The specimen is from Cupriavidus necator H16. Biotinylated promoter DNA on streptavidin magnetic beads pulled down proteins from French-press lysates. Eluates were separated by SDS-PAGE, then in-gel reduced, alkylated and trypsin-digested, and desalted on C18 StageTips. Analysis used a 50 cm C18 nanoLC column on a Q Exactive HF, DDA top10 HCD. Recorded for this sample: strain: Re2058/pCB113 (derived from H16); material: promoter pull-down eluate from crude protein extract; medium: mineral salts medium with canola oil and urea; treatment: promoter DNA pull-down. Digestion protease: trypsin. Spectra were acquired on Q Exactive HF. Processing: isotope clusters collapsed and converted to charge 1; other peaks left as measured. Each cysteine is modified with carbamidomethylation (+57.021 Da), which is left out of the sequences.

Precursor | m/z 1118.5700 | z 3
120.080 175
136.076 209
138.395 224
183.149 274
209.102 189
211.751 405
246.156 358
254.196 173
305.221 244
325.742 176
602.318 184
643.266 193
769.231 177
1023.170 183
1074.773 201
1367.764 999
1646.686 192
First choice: AHTGLLDHVQVDYYGSMVPISQVAAVGLADAR (prob. 0.60)
Neutral mass: 3352.688 Da
Fragment annotation: y2 at 246.156, y6 at 602.318, y14 at 1367.764, b2 at 209.102, imm(Y) at 136.076